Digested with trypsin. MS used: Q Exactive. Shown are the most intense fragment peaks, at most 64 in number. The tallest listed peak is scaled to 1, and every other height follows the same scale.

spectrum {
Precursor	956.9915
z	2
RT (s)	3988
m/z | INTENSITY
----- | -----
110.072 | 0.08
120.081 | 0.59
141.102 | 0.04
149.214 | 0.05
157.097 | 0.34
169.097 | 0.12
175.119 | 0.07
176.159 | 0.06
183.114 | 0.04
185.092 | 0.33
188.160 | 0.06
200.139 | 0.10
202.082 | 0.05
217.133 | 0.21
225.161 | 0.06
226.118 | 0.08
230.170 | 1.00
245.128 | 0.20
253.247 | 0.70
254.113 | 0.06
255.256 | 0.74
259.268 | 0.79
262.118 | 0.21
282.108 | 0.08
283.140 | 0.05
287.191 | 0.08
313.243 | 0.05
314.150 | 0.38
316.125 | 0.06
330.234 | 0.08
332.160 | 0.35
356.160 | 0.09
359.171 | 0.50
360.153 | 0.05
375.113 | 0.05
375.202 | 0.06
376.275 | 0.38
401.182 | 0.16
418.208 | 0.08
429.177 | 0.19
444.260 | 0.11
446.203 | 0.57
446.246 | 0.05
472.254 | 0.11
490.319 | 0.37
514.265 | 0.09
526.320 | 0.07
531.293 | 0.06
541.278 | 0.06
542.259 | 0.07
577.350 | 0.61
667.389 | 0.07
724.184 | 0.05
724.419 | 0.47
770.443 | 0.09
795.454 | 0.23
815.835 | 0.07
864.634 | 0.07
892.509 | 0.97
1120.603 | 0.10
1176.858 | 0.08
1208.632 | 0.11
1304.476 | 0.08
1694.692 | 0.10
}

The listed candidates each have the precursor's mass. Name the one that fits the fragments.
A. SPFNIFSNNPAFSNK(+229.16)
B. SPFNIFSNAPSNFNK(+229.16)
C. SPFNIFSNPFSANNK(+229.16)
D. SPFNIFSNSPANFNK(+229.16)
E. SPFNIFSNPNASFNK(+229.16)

It's A: SPFNIFSNNPAFSNK(+229.16).

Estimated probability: 99%
Peak identities: {"y1": 376.275, "y2": 490.319, "y3": 577.350, "y4": 724.419, "y5": 795.454, "y6": 892.509, "y8": 1120.603, "b2": 185.092, "b3": 332.160, "b4": 446.203, "b3-H2O": 314.150, "b4-NH3": 429.177, "b5-H2O": 541.278, "b5-NH3": 542.259, "a2": 157.097, "a4": 418.208, "PA-CO internal": 141.102, "PA internal": 169.097, "SN internal": 202.082, "PF-CO internal": 217.133, "PF internal": 245.128, "FN internal": 262.118, "NPA internal": 283.140, "SNN internal": 316.125, "PFN internal": 359.171, "FNI internal": 375.202, "PFNI internal": 472.254, "immonium F": 120.081, "whole tag": 230.170}